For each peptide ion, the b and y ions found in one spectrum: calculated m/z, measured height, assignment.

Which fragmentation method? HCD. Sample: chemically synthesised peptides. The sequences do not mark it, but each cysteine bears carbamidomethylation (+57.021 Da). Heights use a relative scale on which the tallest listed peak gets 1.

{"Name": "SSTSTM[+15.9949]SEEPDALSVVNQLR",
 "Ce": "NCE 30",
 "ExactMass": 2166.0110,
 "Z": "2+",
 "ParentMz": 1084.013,
 "mzs": [175.119,288.203,416.262,464.199,530.305,606.341,611.234,629.373,698.266,728.441,778.899,815.473,827.309,928.557,956.351,999.595,1114.621,1211.674,1340.717,1469.759,1556.792,1703.827],
 "intensities": [0.09,0.04,0.05,0.02,0.16,0.02,0.02,0.21,0.01,0.09,0.01,0.32,0.02,0.11,0.05,0.14,0.04,1.00,0.26,0.12,0.22,0.04],
 "ann": ["y1","y2","y3","b5","y4","y11^2+","b6","y5","b7","y6","y14^2+","y7","b8","y8","b9","y9","y10","y11","y12","y13","y14","y15"]}

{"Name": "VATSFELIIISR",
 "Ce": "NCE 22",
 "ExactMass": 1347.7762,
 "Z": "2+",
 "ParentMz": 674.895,
 "mzs": [171.113,175.119,262.151,272.160,359.193,375.235,488.319,495.803,506.261,539.319,589.843,601.403,625.361,635.304,714.487,748.388,843.530,861.472,974.556,990.598,1077.630,1087.640,1174.672,1178.678,1249.715],
 "intensities": [0.63,0.11,0.54,0.38,0.14,0.63,1.00,0.10,0.21,0.02,0.71,0.71,0.11,0.18,0.57,0.23,0.74,0.24,0.15,0.47,0.41,0.08,0.02,0.49,0.07],
 "ann": ["b2","y1","y2","b3","b4","y3","y4","y8^2+","b5","y9^2+","y10^2+","y5","y11^2+","b6","y6","b7","y7","b8","b9","y8","y9","b10","b11","y10","y11"]}

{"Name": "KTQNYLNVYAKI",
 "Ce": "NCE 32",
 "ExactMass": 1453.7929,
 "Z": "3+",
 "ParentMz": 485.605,
 "mzs": [132.102,260.197,331.234,472.251,494.297,593.366,635.315,707.409,748.399,862.442],
 "intensities": [1.00,0.58,0.30,0.30,0.41,0.20,0.54,0.31,0.08,0.15],
 "ann": ["y1","y2","y3","b4","y4","y5","b5","y6","b6","b7"]}

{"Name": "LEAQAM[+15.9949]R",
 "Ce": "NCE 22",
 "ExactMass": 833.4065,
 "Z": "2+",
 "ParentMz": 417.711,
 "mzs": [175.119,243.134,314.171,322.154,393.191,442.230,521.250,592.287,721.330],
 "intensities": [0.10,0.51,0.03,0.03,0.12,0.03,0.17,1.00,0.24],
 "ann": ["y1","b2","b3","y2","y3","b4","y4","y5","y6"]}

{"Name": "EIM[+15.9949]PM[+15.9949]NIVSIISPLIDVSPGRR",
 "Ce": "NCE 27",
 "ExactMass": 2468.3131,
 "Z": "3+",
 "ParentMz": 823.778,
 "mzs": [175.119,243.134,336.201,390.169,555.325,598.841,655.383,671.395,711.925,755.441,804.975,861.517,918.539,992.056,1040.583,1114.100],
 "intensities": [0.04,0.06,0.10,0.12,0.08,0.05,0.07,0.06,0.05,0.29,0.45,0.10,0.19,0.05,1.00,0.09],
 "ann": ["y1","b2","y6^2+","b3","y10^2+","y11^2+","y12^2+","y6","y13^2+","y14^2+","y15^2+","y16^2+","y17^2+","y18^2+","y19^2+","y20^2+"]}

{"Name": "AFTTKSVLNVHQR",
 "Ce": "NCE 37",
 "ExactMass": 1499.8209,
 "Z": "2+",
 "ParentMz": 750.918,
 "mzs": [175.119,219.113,303.178,440.236,539.305,653.348,766.432,865.500,952.532,1080.627,1181.675,1429.791],
 "intensities": [0.72,0.40,0.15,0.20,0.13,0.28,0.33,0.24,1.00,0.34,0.25,0.10],
 "ann": ["y1","b2","y2","y3","y4","y5","y6","y7","y8","y9","y10","y12"]}

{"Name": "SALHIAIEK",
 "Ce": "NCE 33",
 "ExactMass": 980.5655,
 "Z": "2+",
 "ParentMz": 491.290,
 "mzs": [147.113,159.076,261.655,272.160,276.155,297.174,353.716,355.713,389.239,409.219,412.255,447.774,460.277,522.303,573.361,593.341,706.425,710.420,823.504,835.467,894.541],
 "intensities": [0.63,0.32,0.01,0.05,0.38,0.02,0.01,1.00,0.18,0.73,0.46,0.15,0.60,0.42,0.63,0.70,0.19,0.53,0.15,0.07,0.01],
 "ann": ["y1","b2","b5^2+","b3","y2","b6^2+","b7^2+","y6^2+","y3","b4","y7^2+","y8^2+","y4","b5","y5","b6","b7","y6","y7","b8","y8"]}

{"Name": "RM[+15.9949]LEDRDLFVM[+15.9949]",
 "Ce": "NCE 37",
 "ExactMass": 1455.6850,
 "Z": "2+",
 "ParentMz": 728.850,
 "mzs": [166.053,265.122,304.144,409.203,412.190,466.716,523.258,546.270,596.793,646.327,661.297,796.402,911.429],
 "intensities": [1.00,0.53,0.05,0.08,0.08,0.66,0.19,0.19,0.29,0.20,0.31,0.24,0.11],
 "ann": ["y1","y2","b2","b6^2+","y3","b7^2+","b8^2+","b4","b9^2+","b10^2+","b5","y6","y7"]}

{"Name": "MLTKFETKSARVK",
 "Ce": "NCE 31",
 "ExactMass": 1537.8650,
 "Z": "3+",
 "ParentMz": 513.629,
 "mzs": [147.113,245.132,246.181,280.679,344.727,346.180,395.251,402.282,459.772,473.319,533.306,560.352,597.354,621.343,647.353,647.878,688.446,704.420,750.385,789.494,851.433,918.537,1065.605],
 "intensities": [0.05,0.13,0.01,0.02,0.04,0.01,0.15,0.01,0.01,0.04,0.15,0.33,0.17,0.01,0.01,1.00,0.05,0.38,0.07,0.05,0.01,0.04,0.05],
 "ann": ["y1","b2","y2","y5^2+","y6^2+","b3","y7^2+","y3","y8^2+","y4","y9^2+","y5","y10^2+","b5","b11^2+","y11^2+","y6","y12^2+","b6","y7","b7","y8","y9"]}

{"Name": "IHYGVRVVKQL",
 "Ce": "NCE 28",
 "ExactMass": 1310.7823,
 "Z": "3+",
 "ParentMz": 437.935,
 "mzs": [132.102,251.150,260.160,363.706,371.750,413.240,414.214,421.285,449.795,462.774,487.324,526.822,531.327,570.303,586.392,590.851,599.856,742.493,825.473,841.562,898.583,924.541,1052.636,1061.647],
 "intensities": [0.19,0.99,0.13,0.03,0.01,0.04,0.13,0.01,0.17,0.14,0.01,0.20,1.00,0.01,0.01,0.11,0.63,0.01,0.01,0.01,0.05,0.02,0.02,0.03],
 "ann": ["y1","b2","y2","b6^2+","y6^2+","b7^2+","b3","y7^2+","y8^2+","b8^2+","y4","b9^2+","y9^2+","b5","y5","b10^2+","y10^2+","y6","b7","y7","y8","b8","b9","y9"]}

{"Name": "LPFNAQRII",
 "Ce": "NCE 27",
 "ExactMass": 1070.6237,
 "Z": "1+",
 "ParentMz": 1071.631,
 "mzs": [401.287,827.452,940.536,958.547],
 "intensities": [0.15,0.58,0.57,1.00],
 "ann": ["y3","b7","b8","y8"]}

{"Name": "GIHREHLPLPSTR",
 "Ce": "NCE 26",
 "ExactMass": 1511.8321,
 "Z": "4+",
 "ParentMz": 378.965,
 "mzs": [171.113,175.119,230.629,276.167,281.824,314.175,363.199,365.691,413.232,422.233,448.249,460.251,470.759,527.301,573.336,593.315,730.374,843.458],
 "intensities": [0.01,0.09,0.32,0.05,0.02,0.05,0.33,0.33,0.04,1.00,0.01,0.83,0.37,0.15,0.01,0.01,0.13,0.11],
 "ann": ["b2","y1","y4^2+","y2","b7^3+","b8^3+","y3","b6^2+","b11^3+","b7^2+","y11^3+","y4","b8^2+","b9^2+","y5","b5","b6","b7"]}

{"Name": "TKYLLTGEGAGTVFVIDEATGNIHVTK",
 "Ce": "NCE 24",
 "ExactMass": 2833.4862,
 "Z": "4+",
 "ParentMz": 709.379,
 "mzs": [147.113,230.150,248.160,347.229,393.213,433.230,435.246,453.750,482.261,484.288,506.297,515.275,517.779,535.285,592.799,596.814,619.381,649.341,698.875,720.429,739.378,768.436,769.417,772.409,777.073,821.944,869.484,872.467,900.978,906.493,936.497,940.521,963.515,965.007,1029.529,1058.039,1069.564,1091.573,1108.563,1119.568,1184.591,1192.621,1297.675],
 "intensities": [0.14,0.18,0.17,0.07,0.07,0.06,0.03,0.06,0.07,0.20,0.16,0.12,0.05,0.06,0.19,0.10,0.16,0.41,0.41,0.08,0.05,0.24,0.11,1.00,0.08,0.23,0.28,0.20,0.63,0.24,0.16,0.16,0.15,0.33,0.10,0.12,0.07,0.08,0.06,0.10,0.19,0.10,0.10],
 "ann": ["y1","b2","y2","y3","b3","y12^3+","y8^2+","b8^2+","b9^2+","y4","b4","y14^3+","b10^2+","y10^2+","y11^2+","b12^2+","b5","y12^2+","y13^2+","b6","y22^3+","y7","b15^2+","y14^2+","y23^3+","y15^2+","y8","y16^2+","y17^2+","b8","y18^2+","y9","b9","y19^2+","y20^2+","y21^2+","y10","b11","y22^2+","b22^2+","y11","b12","y12"]}